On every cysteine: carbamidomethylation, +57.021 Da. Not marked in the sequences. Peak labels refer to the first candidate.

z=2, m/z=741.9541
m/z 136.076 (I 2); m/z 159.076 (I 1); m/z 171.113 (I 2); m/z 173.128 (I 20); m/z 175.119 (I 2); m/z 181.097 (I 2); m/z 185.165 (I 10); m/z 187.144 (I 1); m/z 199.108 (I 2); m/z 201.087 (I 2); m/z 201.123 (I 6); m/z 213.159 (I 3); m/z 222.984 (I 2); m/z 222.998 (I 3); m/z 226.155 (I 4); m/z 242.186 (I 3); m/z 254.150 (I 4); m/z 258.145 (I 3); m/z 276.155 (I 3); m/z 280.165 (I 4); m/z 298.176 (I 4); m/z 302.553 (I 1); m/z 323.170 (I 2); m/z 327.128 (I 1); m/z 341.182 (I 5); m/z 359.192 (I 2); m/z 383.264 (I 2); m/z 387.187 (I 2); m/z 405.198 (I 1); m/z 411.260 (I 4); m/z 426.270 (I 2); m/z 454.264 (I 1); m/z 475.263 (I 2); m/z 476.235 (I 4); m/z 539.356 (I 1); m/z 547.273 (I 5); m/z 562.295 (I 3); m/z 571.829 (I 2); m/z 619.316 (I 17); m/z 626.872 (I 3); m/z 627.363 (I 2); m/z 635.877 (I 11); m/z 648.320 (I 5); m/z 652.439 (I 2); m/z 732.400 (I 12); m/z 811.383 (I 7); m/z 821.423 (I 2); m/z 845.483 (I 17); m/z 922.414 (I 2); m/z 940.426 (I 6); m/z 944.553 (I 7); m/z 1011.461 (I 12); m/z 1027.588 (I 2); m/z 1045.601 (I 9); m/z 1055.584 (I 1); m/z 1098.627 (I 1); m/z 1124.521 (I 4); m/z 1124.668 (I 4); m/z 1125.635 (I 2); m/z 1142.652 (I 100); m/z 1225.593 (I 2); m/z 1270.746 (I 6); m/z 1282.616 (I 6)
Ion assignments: y1 +R at 175.119, y5 at 475.263, y6 +S at 562.295, y7 +G at 619.316, y8 +I at 732.400, y9 +L at 845.483, y10 +V at 944.553, y11 +T at 1045.601, y12 +P at 1142.652, y12 2+ at 571.829, y13 +K at 1270.746, y13 2+ at 635.877, b2 +VI at 213.159, b5 +KPT at 539.356, y11-H2O at 1027.588, y12-NH3 at 1125.635, y13-H2O 2+ at 626.872, y13-NH3 2+ at 627.363, a2 at 185.165, IG internal at 171.113, PT-H2O internal at 181.097, PT internal at 199.108, KP internal at 226.155, IK internal at 242.186, PTV-H2O internal at 280.165, PTV internal at 298.176, VLIG internal at 383.264, PTVL internal at 411.260, KPTV internal at 426.270
Top candidate: VIKPTVLIGSSGVGR
Probability: 0.99
Precursor mass error: +0.5 ppm
Bond coverage: 10 of 14
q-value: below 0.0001
From protein: Malic enzyme (KK1_016168, A0A151T3P8)
Protein positions: 429-443
Taxon: Cajanus cajan
Stretches of unproven order: V1-I2, S11-G14
Looks chimeric with: SIGTLAEYTAAEEK (2+), giving b2 at 201.123, b3 at 258.145, y2 at 276.155, b4 at 359.192, y3 at 405.198, y4 at 476.235, y5 at 547.273, y6 at 648.320, y7 at 811.383, y8 at 940.426, y9 at 1011.461, y11 at 1225.593, y12 at 1282.616

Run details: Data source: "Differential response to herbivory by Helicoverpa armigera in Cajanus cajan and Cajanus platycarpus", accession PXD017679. Sampled organism(s): Cajanus cajan. Conditions of this sample: material: leaf. Proteolysis: trypsin. The experiment used Q Exactive HF as its mass spectrometer.